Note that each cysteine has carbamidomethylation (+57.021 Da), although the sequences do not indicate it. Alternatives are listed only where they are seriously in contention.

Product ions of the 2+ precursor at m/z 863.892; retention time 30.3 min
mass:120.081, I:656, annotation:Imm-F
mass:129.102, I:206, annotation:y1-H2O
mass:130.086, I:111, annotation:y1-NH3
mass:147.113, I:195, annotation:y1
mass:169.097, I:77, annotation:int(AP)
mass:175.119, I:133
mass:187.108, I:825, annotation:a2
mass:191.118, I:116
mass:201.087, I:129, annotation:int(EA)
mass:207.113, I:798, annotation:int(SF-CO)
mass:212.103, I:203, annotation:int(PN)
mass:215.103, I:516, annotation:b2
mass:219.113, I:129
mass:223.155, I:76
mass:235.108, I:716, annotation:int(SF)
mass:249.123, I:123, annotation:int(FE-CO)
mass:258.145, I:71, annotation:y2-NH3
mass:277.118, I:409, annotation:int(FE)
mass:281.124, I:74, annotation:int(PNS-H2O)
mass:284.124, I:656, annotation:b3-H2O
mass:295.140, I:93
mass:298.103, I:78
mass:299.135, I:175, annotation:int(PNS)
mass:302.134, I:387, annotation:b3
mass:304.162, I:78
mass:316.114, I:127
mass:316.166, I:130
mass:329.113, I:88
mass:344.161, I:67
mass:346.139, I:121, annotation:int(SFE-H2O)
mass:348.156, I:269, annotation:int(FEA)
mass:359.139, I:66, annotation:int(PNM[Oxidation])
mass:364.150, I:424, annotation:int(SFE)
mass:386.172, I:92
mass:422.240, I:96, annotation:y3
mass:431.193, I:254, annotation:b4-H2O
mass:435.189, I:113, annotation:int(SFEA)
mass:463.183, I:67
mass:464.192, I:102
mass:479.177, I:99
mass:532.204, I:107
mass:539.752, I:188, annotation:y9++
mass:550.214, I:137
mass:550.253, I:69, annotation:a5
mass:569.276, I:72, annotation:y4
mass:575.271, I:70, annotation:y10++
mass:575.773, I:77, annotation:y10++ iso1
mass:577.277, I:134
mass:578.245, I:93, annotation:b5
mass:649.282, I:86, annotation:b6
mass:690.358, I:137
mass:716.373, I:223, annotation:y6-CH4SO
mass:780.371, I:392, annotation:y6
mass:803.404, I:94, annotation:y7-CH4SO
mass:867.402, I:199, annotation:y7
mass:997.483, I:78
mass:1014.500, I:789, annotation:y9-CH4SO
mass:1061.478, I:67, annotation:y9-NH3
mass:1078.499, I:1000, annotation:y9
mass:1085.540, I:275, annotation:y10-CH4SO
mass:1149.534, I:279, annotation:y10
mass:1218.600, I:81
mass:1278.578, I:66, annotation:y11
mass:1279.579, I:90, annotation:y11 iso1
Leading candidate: DVSFEAPNSPNM[Oxidation]FQK (very strong, 99%)
Calculated mass: 1725.7668 Da; Matched intensity: 85%; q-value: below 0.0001; From protein: Protein-export protein SecB (secB, B6EN68); Protein positions: 21-35; Taxon: Aliivibrio salmonicida

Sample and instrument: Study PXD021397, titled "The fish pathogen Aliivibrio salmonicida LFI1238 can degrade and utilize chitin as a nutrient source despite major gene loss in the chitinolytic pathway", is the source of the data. The sample originates from Aliivibrio salmonicida LFI1238. Sample details: strain: LFI1238; medium: minimal medium with 1% beta-chitin as sole carbon source; time: mid-exponential phase. Protease for the digest: trypsin. Mass spectrometer: Q Exactive. Fragmentation method: HCD.